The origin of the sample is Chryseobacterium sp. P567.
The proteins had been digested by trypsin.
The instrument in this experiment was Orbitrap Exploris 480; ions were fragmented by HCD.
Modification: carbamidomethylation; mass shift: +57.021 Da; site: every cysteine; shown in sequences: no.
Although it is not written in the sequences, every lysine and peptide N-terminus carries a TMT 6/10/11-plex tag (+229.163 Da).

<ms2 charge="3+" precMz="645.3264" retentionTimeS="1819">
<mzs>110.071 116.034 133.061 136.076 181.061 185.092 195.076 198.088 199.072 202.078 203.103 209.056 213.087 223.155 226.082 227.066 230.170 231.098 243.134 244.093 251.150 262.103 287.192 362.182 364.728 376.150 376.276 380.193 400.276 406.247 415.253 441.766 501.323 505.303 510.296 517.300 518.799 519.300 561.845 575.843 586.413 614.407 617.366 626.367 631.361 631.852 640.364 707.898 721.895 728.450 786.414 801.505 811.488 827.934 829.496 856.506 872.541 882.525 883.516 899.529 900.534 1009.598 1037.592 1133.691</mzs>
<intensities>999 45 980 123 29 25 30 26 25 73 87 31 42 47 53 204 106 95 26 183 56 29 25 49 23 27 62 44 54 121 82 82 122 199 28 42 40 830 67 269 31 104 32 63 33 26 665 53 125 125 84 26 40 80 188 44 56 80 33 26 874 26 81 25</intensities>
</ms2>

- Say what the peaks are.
  110.071: imm H
116.034: y1-NH3
133.061: y1
136.076: imm Y
203.103: ET-CO internal
213.087: ET-H2O internal
223.155: HI-CO internal
230.170: tag ion
231.098: ET internal
243.134: IE internal
244.093: y2-H2O
251.150: HI internal
262.103: y2
287.192: b1
362.182: HIE-H2O internal
380.193: HIE internal
400.276: b2
501.323: b3
510.296: b8-H2O^2
519.300: b8^2
575.843: b9^2
586.413: a4
614.407: b4
631.361: b10-H2O^2
631.852: b10-NH3^2
640.364: b10^2
721.895: b11^2
728.450: b5
786.414: b12^2
801.505: a6
811.488: b6-H2O
827.934: b13-H2O^2
829.496: b6
872.541: a7
882.525: b7-H2O
883.516: b7-NH3
900.534: b7
1009.598: a8
1037.592: b8

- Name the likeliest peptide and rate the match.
  GITINTAHIEYETEN (high, 99%)